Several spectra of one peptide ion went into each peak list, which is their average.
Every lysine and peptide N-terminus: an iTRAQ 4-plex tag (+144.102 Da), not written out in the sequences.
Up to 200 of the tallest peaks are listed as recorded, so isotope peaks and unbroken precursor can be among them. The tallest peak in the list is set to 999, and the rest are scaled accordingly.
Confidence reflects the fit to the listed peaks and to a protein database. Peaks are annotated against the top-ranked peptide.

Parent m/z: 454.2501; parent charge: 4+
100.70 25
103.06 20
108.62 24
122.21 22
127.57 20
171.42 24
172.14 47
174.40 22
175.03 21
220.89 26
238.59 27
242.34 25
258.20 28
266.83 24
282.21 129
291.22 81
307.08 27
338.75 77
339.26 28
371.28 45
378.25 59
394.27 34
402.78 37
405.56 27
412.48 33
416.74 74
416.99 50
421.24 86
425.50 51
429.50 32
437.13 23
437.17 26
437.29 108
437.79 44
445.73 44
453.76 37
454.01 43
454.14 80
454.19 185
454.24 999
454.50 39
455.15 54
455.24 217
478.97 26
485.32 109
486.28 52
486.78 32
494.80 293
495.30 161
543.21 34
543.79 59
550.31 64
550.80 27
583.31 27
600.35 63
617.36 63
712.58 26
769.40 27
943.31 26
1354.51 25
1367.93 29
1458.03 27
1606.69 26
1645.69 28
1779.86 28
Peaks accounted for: 291.22 y1+ +K; 282.21 y2++ +K; 338.75 y3++ +L; 402.78 y4++ +Q; 486.28 y5++ +S(+79.97); 543.79 y6++ +D; 405.56 y7+++ +Q; 258.20 b1+ +I; 371.28 b2+ +I; 485.32 b3+ +N; 600.35 b4+ +D; 394.27 y4-NH3++; 437.29 y5-H3PO4++; 494.80 y6-H3PO4++; 583.31 b4-NH3+; 454.24 prec++++; 437.79 y5-H3PO4++ M+1; 454.50 prec++++ M+1; 486.78 y5++ M+1; 495.30 y6-H3PO4++ M+1
Potential peptides:
1. IINDQDS(+79.97)QLKK (prob. 99%)
Formula: C67[13C]9H133N19[15N]3O26P; Matched intensity: 56%; Bond coverage: 10 of 10; Order not shown by the fragments: none

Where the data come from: The sample is from Plasmodium falciparum. Fragmentation type: HCD.